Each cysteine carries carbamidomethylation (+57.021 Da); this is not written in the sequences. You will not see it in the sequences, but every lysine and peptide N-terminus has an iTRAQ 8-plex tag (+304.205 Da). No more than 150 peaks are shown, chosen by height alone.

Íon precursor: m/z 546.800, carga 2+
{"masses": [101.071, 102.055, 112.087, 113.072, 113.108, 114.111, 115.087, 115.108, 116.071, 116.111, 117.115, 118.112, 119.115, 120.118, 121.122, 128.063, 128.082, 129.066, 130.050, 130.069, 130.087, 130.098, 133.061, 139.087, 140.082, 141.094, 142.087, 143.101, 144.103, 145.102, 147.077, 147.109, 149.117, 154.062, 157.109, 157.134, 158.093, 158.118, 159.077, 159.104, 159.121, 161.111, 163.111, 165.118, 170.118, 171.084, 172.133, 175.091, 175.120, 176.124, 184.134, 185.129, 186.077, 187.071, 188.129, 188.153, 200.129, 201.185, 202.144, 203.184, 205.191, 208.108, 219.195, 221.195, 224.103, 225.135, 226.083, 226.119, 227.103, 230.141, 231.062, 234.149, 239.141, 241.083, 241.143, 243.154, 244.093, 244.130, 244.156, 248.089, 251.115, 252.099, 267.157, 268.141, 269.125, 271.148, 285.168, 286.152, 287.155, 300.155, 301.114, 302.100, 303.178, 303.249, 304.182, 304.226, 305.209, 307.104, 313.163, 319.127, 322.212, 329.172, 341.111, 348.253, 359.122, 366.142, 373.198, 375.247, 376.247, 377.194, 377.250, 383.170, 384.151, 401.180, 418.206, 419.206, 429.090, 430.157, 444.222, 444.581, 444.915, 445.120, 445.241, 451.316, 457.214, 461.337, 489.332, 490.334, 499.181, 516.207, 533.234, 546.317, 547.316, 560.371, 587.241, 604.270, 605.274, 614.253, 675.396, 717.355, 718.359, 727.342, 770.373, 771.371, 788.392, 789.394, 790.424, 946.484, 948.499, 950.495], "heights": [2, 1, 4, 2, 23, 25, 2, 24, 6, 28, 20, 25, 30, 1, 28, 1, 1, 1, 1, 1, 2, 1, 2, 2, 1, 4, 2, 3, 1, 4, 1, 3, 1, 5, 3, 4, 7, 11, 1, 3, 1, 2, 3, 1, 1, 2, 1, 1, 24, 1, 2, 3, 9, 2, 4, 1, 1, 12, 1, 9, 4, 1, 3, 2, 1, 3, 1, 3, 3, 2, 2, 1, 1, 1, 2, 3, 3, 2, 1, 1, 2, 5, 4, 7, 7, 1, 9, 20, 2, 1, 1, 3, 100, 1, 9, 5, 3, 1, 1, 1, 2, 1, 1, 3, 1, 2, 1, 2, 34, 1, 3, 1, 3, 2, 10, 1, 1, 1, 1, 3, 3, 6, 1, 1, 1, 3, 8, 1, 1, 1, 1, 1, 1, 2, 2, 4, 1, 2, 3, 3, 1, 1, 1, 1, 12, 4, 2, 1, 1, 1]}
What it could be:
1. AIADDQR [0.99]
Modified residues: only the fixed ones
Molecular formula: C38[13C]7H77N14[15N]O16
Calculated mass: 1091.5878 Da
Share of listed intensity explained: 68%
Protein: Ubiquitin conjugation factor E4 (Ube4b, A0A8I6GAW9)
Residues: 1256-1262
Residues whose order the peaks leave open: none
Peaks accounted for:
  101.071 immonium Q
  112.087 immonium R-NH3
  113.108 reporter
  114.111 reporter
  115.108 reporter
  116.111 reporter
  117.115 reporter
  118.112 reporter
  119.115 reporter
  120.118 reporter
  121.122 reporter
  157.109 y(1)-H2O
  157.134 internal IA-CO
  158.093 y(1)-NH3
  159.077 internal AD-CO
  175.120 y(1)
  176.124 y(1) isotope
  185.129 internal IA
  187.071 internal AD
  231.062 internal DD
  244.093 internal DQ
  285.168 y(2)-H2O
  286.152 y(2)-NH3
  287.155 y(2)-NH3 isotope
  300.155 internal IAD
  302.100 internal ADD
  303.178 y(2)
  304.182 y(2) isotope
  305.209 tag ion
  348.253 a(1)
  359.122 internal DDQ
  376.247 b(1)
  377.250 b(1) isotope
  401.180 y(3)-NH3
  418.206 y(3)
  419.206 y(3) isotope
  430.157 internal ADDQ
  461.337 a(2)
  489.332 b(2)
  490.334 b(2) isotope
  516.207 y(4)-NH3
  533.234 y(4)
  560.371 b(3)
  587.241 y(5)-NH3
  604.270 y(5)
  605.274 y(5) isotope
  675.396 b(4)
  717.355 y(6)
  718.359 y(6) isotope
  790.424 b(5)

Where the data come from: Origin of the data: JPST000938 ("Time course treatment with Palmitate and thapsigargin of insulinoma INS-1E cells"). The origin of the sample is Rattus rattus. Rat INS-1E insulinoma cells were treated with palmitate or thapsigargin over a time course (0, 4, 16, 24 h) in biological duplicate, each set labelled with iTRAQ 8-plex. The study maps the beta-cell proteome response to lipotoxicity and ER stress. Protease for the digest: trypsin. Recorded with HCD fragmentation (instrument: LTQ Orbitrap Velos).